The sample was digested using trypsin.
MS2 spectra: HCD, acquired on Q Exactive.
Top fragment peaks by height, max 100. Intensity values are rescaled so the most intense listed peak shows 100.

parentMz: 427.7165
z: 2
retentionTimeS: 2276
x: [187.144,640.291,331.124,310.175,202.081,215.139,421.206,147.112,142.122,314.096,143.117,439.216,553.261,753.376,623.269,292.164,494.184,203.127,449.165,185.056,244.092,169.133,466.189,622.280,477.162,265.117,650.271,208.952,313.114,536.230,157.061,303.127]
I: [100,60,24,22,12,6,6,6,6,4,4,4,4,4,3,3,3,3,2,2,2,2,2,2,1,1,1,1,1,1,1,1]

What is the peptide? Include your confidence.
TLSNEYK
How sure: 0.99

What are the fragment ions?
147.112,y_1
187.144,a_2
202.081,SN internal
215.139,b_2
244.092,NE internal
292.164,y_2-H2O
310.175,y_2
313.114,SNE-H2O internal
331.124,SNE internal
421.206,y_3-H2O
439.216,y_3
494.184,SNEY internal
536.230,y_4-NH3
553.261,y_4
622.280,y_5-H2O
623.269,y_5-NH3
640.291,y_5
753.376,y_6

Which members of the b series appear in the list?
b2.

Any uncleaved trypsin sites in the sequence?
There are none.

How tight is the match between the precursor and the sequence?
The calculated value is m/z 427.7164, and the resulting error is +0.4 ppm.